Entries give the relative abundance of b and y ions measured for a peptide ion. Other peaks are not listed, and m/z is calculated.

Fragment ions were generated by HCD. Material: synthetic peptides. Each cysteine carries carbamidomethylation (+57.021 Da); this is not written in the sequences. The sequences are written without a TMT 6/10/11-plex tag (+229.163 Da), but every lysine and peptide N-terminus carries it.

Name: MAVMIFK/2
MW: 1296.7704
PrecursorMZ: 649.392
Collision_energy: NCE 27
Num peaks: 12
361.211 919 b1
376.276 490 y1
432.248 779 b2
523.344 779 y2
531.316 999 b3
636.428 549 y3
662.357 619 b4
767.469 819 y4
775.441 519 b5
866.537 310 y5
922.509 150 b6
937.574 450 y6

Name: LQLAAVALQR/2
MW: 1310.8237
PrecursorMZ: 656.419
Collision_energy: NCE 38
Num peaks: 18
175.119 999 y1
303.178 130 y2
343.254 919 b1
416.262 90 y3
471.313 789 b2
487.299 160 y4
584.397 450 b3
586.367 110 y5
655.434 579 b4
657.404 300 y6
726.471 999 b5
728.441 460 y7
825.540 599 b6
841.525 390 y8
896.577 619 b7
969.584 669 y9
1009.661 160 b8
1137.719 110 b9

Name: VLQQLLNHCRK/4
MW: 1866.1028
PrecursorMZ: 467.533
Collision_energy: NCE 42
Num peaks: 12
266.692 20 y2²⁺
329.239 999 b1
346.707 50 y3²⁺
376.276 250 y1
415.237 180 y4²⁺
442.323 869 b2
472.258 360 y5²⁺
528.800 549 y6²⁺
570.381 490 b3
585.342 280 y7²⁺
649.372 90 y8²⁺
698.440 160 b4

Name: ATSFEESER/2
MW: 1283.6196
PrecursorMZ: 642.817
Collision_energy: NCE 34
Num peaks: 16
175.119 999 y1
301.207 370 b1
304.162 70 y2
391.194 559 y3
402.255 160 b2
489.287 160 b3
520.236 360 y4
636.355 250 b4
649.279 50 y5
765.398 460 b5
796.347 50 y6
883.379 90 y7
894.441 330 b6
981.473 120 b7
984.427 180 y8
1110.515 190 b8

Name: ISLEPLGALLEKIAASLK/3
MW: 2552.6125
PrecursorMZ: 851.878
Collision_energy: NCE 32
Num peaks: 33
343.254 340 b1
376.276 300 y1
430.286 130 b2
489.360 110 y2
543.370 140 b3
576.392 160 y3
594.908 300 y7²⁺
647.429 160 y4
659.429 100 y8²⁺
672.413 629 b4
715.971 130 y9²⁺
718.466 290 y5
772.513 100 y10²⁺
831.550 160 y6
836.542 180 y12²⁺
862.042 310 b12²⁺
893.084 30 y13²⁺
918.584 350 b13²⁺
939.571 60 b7
941.611 999 y14²⁺
954.103 220 b14²⁺
989.621 160 b15²⁺
1006.132 220 y15²⁺
1010.608 150 b8
1033.137 90 b16²⁺
1089.679 100 b17²⁺
1106.190 450 y17²⁺
1188.808 70 y7
1236.776 40 b10
1317.851 80 y8
1365.819 90 b11
1430.935 30 y9
1544.019 30 y10

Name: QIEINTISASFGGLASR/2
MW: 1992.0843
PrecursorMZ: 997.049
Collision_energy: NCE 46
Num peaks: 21
175.119 300 y1
262.151 60 y2
333.188 50 y3
358.229 999 b1
471.313 310 b2
503.294 40 y5
560.315 60 y6
600.355 529 b3
707.383 40 y7
713.440 150 b4
794.416 30 y8
827.482 170 b5
865.453 30 y9
928.530 70 b6
952.485 50 y10
1041.614 10 b7
1065.569 30 y11
1128.646 10 b8
1166.616 20 y12
1280.659 20 y13
1393.743 10 y14

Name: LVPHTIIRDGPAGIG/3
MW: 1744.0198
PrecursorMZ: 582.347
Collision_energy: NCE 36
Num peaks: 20
189.123 90 y2
338.721 170 b4²⁺
343.254 280 b1
389.245 170 b5²⁺
414.235 10 y5
442.323 999 b2
445.787 20 b6²⁺
502.329 10 b7²⁺
539.375 100 b3
580.379 30 b8²⁺
637.893 50 b9²⁺
666.404 90 b10²⁺
676.434 40 b4
714.930 20 b11²⁺
742.384 30 y8
750.448 80 b12²⁺
778.959 380 b13²⁺
855.468 110 y9
968.552 100 y10
1069.600 140 y11

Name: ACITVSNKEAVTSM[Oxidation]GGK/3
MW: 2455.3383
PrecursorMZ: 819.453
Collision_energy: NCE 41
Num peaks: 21
301.207 719 b1
376.276 420 y1
433.297 260 y2
461.238 999 b2
490.319 659 y3
574.322 569 b3
666.889 200 b8²⁺
675.370 719 b4
724.386 60 y5
731.410 709 b9²⁺
766.929 370 b10²⁺
774.438 400 b5
798.445 440 y11²⁺
816.463 190 b11²⁺
825.434 60 y6
861.470 300 b6
866.987 50 b12²⁺
910.503 120 b13²⁺
975.513 150 b7
1461.814 70 b9
1532.851 40 b10

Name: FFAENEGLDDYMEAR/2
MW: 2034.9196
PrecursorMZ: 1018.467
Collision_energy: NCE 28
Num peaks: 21
175.119 360 y1
246.156 659 y2
375.199 80 y3
377.239 549 b1
506.239 100 y4
524.307 350 b2
595.344 270 b3
669.302 999 y5
724.387 340 b4
784.329 679 y6
838.430 150 b5
899.356 80 y7
967.472 300 b6
1069.462 290 y9
1137.578 80 b8
1198.505 90 y10
1252.605 270 b9
1312.547 90 y11
1367.632 300 b10
1441.590 80 y12
1512.627 90 y13

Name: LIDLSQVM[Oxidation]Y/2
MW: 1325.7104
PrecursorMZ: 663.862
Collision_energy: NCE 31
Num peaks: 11
182.081 30 y1
329.117 330 y2
343.254 40 b1
428.185 50 y3
456.338 70 b2
571.365 350 b3
684.449 290 b4
771.481 280 b5
899.540 999 b6
998.608 430 b7
1145.644 20 b8

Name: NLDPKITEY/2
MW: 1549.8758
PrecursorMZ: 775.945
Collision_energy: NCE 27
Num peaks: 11
344.213 100 b1
457.297 80 b2
513.821 100 b5²⁺
570.363 190 b6²⁺
572.324 999 b3
620.887 120 b7²⁺
685.408 290 b8²⁺
882.513 10 y5
979.566 519 y6
1094.593 40 y7
1207.677 20 y8

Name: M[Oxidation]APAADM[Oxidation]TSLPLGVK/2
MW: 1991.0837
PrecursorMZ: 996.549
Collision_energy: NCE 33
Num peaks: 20
376.276 450 y1
377.206 230 b1
448.243 270 b2
475.344 80 y2
532.366 300 y3
616.333 60 b4
645.450 40 y4
687.370 50 b5
742.502 999 y5
772.931 50 y13²⁺
802.397 150 b6
855.586 110 y6
942.619 200 y7
1043.666 70 y8
1137.512 50 b9
1190.702 70 y9
1250.596 50 b10
1305.729 40 y10
1376.766 30 y11
1544.856 50 y13

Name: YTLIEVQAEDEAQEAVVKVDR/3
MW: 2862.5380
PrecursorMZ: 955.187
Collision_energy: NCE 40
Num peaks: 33
175.119 360 y1
290.146 50 y2
389.214 50 y3
393.234 210 b1
472.808 20 y6²⁺
494.281 400 b2
508.327 70 y7²⁺
572.848 20 y8²⁺
607.365 679 b3
636.877 30 y9²⁺
672.396 70 y10²⁺
720.449 539 b4
736.917 80 y11²⁺
746.472 70 y4
794.431 30 y12²⁺
845.541 110 y5
849.492 999 b5
858.952 30 y13²⁺
894.470 20 y14²⁺
944.609 90 y6
948.560 330 b6
958.500 20 y15²⁺
1015.646 190 y7
1076.619 150 b7
1144.689 130 y8
1147.656 50 b8
1272.747 110 y9
1276.699 30 b9
1343.784 110 y10
1391.726 40 b10
1472.827 40 y11
1587.854 50 y12
1716.897 30 y13